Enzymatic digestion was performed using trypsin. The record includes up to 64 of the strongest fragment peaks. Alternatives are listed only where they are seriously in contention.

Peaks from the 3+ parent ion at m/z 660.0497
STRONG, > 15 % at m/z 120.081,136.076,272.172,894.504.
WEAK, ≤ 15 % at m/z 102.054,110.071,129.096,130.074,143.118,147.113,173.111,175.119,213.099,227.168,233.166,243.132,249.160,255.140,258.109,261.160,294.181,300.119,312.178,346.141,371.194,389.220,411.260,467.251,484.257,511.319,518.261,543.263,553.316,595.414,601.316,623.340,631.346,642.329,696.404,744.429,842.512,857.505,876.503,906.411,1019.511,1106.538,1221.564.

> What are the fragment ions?
y(1) +R at 175.119 | y(2) +P at 272.172 | y(6) at 696.404 | y(8) +PT at 894.504 | b(2) +LF at 261.160 | b(3) +Q at 389.220 | b(4) +E at 518.261 | b(5) +L at 631.346 | b(6) +L at 744.429 | a(2) at 233.166 | int. EL at 243.132 | int. QE at 258.109 | int. QEL at 371.194 | int. PTLV at 411.260 | int. PTLVPD at 623.340 | Imm-E at 102.054 | Imm-F at 120.081

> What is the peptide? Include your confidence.
* LFQELLLLNPTLVPDPR (very strong, 99%)

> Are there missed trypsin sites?
Missed sites: 0.

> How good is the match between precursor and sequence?
The calculated value is m/z 660.0506, and the resulting error is -1.3 ppm.

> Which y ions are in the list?
y1, y2, y6 and y8.